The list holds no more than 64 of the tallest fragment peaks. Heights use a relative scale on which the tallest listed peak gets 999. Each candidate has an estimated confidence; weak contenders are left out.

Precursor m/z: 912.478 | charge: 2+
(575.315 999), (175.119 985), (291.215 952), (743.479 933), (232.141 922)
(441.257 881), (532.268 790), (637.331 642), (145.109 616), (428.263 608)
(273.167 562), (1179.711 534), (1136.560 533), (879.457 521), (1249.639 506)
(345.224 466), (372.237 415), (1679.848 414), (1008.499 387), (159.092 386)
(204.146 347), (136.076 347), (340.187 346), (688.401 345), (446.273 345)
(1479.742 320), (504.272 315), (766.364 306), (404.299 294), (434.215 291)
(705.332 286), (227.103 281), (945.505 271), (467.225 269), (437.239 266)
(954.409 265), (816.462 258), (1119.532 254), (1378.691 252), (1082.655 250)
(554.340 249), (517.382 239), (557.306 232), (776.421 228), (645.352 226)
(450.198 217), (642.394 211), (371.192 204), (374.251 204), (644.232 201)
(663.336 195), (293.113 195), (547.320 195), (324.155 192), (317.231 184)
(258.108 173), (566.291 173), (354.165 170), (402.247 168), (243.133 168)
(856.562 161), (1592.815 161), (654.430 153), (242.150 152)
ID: (itraq4)-SLTELQELEAVYER - 0.99
Mods: an iTRAQ 4-plex tag on the N-terminus
Elemental formula: C77[13C]3H130N19[15N]O28
Explained intensity: 53%
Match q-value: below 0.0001
Taxon: Mus musculus
Observed mass: 1822.941 Da
Order taken from the database: Y12-E13
Labelled peaks:
- b4, 575.315
- y1, 175.119
- b1, 232.141
- y5, 637.331
- whole tag, 145.109
- b3-H2O, 428.263
- y9, 1136.560
- y7, 879.457
- y10, 1249.639
- b2, 345.224
- y8, 1008.499
- a1, 204.146
- imm(Y), 136.076
- b5, 688.401
- b3, 446.273
- y12, 1479.742
- y6, 766.364
- b7, 945.505
- y3, 467.225
- b6, 816.462
- y9-NH3, 1119.532
- y11, 1378.691
- b4-H2O, 557.306
- y3-NH3, 450.198
- internal-ELQ, 371.192
- internal-YE, 293.113
- a4, 547.320
- a2, 317.231
- internal-QE, 258.108
- y4, 566.291
- internal-EL, 243.133
- y13, 1592.815
- internal-LQ, 242.150

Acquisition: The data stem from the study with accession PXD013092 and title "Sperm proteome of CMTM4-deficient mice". Biological source: Mus musculus. Conditions of this sample: material: sperm; itraq mix: Cmtm4 knockout and wild type. Proteins were digested with trypsin. Instrument of acquisition: Q Exactive.